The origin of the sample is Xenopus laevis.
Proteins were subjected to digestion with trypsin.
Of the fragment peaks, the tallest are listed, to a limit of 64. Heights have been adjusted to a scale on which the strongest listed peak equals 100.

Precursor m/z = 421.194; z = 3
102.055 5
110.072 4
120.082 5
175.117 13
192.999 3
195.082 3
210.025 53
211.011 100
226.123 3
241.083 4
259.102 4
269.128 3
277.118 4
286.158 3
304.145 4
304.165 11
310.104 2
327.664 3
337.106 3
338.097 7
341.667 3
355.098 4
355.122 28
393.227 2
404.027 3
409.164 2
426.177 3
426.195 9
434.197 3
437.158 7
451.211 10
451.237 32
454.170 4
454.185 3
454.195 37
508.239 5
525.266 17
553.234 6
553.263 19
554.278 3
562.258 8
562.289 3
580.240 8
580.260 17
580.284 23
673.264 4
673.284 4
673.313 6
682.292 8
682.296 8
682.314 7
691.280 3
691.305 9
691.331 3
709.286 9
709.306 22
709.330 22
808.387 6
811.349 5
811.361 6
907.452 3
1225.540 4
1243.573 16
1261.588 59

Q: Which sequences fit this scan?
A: C(+57.02)GHVVEEFER
Reliability: 0.99

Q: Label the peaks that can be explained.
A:
| m/z | ion |
|---|---|
| 102.06 | imm(E) |
| 110.07 | imm(H) |
| 120.08 | imm(F) |
| 175.12 | y1+ |
| 226.12 | y3++ |
| 286.16 | y2-H2O+ |
| 304.17 | y2+ |
| 337.11 | b3-H2O+ |
| 341.67 | b6++ |
| 355.12 | b3+ |
| 393.23 | int. GHVV |
| 426.20 | a4+ |
| 434.20 | y3-NH3+ |
| 451.24 | y3+ |
| 454.19 | b4+ |
| 525.27 | a5+ |
| 553.26 | b5+ |
| 562.26 | y4-H2O+ |
| 580.28 | y4+ |
| 682.30 | b6+ |
| 691.31 | y5-H2O+ |
| 709.31 | y5+ |
| 808.39 | y6+ |
| 811.35 | b7+ |
| 907.45 | y7+ |
| 1261.59 | precursor+ |

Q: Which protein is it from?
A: LOC494811 protein (LOC494811, Q63ZG5), residues 99 to 108; number of other genes with the same peptide: 1.

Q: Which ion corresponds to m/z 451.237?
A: m/z 451.237: y3+, the last 3 residues (FER), charge 1+.

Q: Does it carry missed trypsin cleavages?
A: Count: 0.

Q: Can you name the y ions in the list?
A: y1, y2, y3, y4, y5, y6 and y7.